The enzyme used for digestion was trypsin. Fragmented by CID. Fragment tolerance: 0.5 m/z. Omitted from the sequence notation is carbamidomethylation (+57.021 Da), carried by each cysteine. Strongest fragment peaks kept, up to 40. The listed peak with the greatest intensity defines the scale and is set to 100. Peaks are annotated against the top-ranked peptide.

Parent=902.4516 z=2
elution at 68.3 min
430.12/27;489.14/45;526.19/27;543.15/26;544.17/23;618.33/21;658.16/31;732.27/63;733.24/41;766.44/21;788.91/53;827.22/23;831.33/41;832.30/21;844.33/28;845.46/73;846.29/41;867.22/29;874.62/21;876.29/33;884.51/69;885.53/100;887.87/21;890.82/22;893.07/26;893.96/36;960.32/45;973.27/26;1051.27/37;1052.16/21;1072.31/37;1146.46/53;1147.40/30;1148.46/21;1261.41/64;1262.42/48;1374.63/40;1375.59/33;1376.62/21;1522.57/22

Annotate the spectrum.
y4 489.14
y5 +E 618.33
y6 +N 732.27
y7 +V 831.33
y8 +E 960.32
y9 +W 1146.46
y10 +D 1261.41
y11 +L 1374.63
y14(2+) +PAF 845.46
b4 430.12
b5 +L 543.15
b6 +D 658.16
b7 +W 844.33
b8 +E 973.27
b9 +V 1072.31
b5-17 526.19
b7-17 827.22
y7 13C 832.30
y9 13C 1147.40
y10 13C 1262.42
y11 13C 1375.59

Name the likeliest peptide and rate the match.
NPAFLDWEVNETLQK
Probability: 99%
Competing matches: none

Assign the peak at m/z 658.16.
m/z 658.16 is labelled b6, which refers to the first 6 residues (NPAFLD), charge 1+.

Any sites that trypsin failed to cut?
No missed sites.

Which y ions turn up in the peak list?
y4, y5, y6, y7, y8, y9, y10, y11 and y14.